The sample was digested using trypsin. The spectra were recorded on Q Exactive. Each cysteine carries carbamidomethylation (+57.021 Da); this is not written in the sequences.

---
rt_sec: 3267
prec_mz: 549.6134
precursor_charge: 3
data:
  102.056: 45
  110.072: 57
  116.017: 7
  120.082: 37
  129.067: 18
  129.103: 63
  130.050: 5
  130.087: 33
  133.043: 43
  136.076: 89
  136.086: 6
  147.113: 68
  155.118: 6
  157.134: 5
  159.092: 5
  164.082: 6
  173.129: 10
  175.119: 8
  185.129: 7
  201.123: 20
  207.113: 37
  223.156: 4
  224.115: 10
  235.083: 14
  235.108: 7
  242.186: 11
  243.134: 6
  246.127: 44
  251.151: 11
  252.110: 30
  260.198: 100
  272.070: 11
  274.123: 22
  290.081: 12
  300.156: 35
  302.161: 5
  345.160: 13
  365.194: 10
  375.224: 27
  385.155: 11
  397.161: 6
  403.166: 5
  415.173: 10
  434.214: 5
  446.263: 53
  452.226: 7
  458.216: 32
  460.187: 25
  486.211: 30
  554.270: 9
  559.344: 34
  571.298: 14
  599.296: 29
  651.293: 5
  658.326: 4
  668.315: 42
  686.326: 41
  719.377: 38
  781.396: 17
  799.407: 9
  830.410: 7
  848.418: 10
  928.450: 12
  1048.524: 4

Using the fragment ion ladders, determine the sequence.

At charge 3+, a precursor m/z of 549.6134 gives a neutral mass of 1645.818 Da.

y series | from C-terminus | start H2O + H+ (19.018):
y1 147.113: +128.095 = K
y2 260.198: +113.085 = L/I
y3 375.224: +115.026 = D
y4 446.263: +71.039 = A
y5 559.344: +113.081 = L/I
y6 719.377: +160.033 = C(+57.02)
y7 848.418: +129.041 = E
y9 1048.524: +200.106 = a mass that would fit L/I + S, or T + V
Delta mass, final y ion to intact peptide (MH+): 598.30 = residues left unassigned

From the N-terminus, the b series, with one proton (1.007) as its origin:
b2 235.108: +234.101 = a mass that would fit A + Y, or F + S, or H + P
b4 486.211: +251.103 = a mass that would fit H + N
b5 599.296: +113.085 = L/I
b6 686.326: +87.030 = S
b7 799.407: +113.081 = L/I
b8 928.450: +129.043 = E

These steps get as far as [234.101 Da][251.103 Da]LSLECLADLK, leaving the gaps open. L = Leu or Ile.

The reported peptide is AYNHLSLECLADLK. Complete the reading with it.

Gap 234.101 -> AY (234.100)
Gap 251.103 -> NH (251.102)
Whole peptide: calculated 1645.813 Da, measured 1645.818.

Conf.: very strong, 99%
Peaks accounted for: 102.056 E immonium; 110.072 H immonium; 129.103 y_1-H2O; 130.087 y_1-NH3; 133.043 C(cam) immonium; 136.076 Y immonium; 147.113 y_1; 157.134 internal-LA-CO; 173.129 internal-LS-CO; 185.129 internal-LA; 201.123 internal-LS; 207.113 a_2; 223.156 internal-HL-CO; 224.115 internal-NH-CO; 235.108 b_2; 242.186 y_2-H2O; 243.134 internal-LE; 246.127 internal-CL-CO; 251.151 internal-HL; 252.110 internal-NH; 260.198 y_2; 272.070 internal-EC-H2O; 274.123 internal-CL; 290.081 internal-EC; 300.156 internal-LAD; 345.160 internal-CLA; 365.194 internal-NHL; 375.224 y_3; 385.155 internal-LEC-H2O; 403.166 internal-LEC; 415.173 internal-YNH; 446.263 y_4; 452.226 internal-NHLS; 458.216 a_4; 460.187 internal-CLAD; 486.211 b_4; 559.344 y_5; 571.298 a_5; 599.296 b_5; 668.315 b_6-H2O; 686.326 b_6; 719.377 y_6; 781.396 b_7-H2O; 799.407 b_7; 830.410 y_7-H2O; 848.418 y_7; 928.450 b_8; 1048.524 y_9